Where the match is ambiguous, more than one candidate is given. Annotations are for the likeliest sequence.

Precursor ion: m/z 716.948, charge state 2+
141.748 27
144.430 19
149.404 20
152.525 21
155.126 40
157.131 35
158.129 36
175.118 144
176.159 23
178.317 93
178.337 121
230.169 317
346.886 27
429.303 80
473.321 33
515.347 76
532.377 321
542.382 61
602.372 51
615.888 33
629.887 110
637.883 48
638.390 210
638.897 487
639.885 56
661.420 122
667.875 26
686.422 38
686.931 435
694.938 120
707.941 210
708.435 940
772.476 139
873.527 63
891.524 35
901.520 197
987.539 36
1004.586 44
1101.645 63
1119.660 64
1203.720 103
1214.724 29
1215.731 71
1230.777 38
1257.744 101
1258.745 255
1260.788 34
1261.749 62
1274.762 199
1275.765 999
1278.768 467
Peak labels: {"175.118": "y1", "532.377": "y2", "661.420": "y3", "891.524": "y5", "1004.586": "y6", "429.303": "b2", "542.382": "b3", "772.476": "b5", "901.520": "b6", "629.887": "b7++", "515.347": "y2-NH3", "873.527": "a6", "707.941": "prec-H2O++", "708.435": "prec-NH3++", "230.169": "intact tag"}
What it could be:
1) [TMT6plex]-KALTEEK[TMT6plex]R: very low, 35%
2) none of these: moderate, 65%

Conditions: Taxonomy: Homo sapiens. The sample: material: cultured cells. Protein cleavage by trypsin. Fragmentation was carried out by HCD, with Orbitrap Fusion Lumos as the instrument.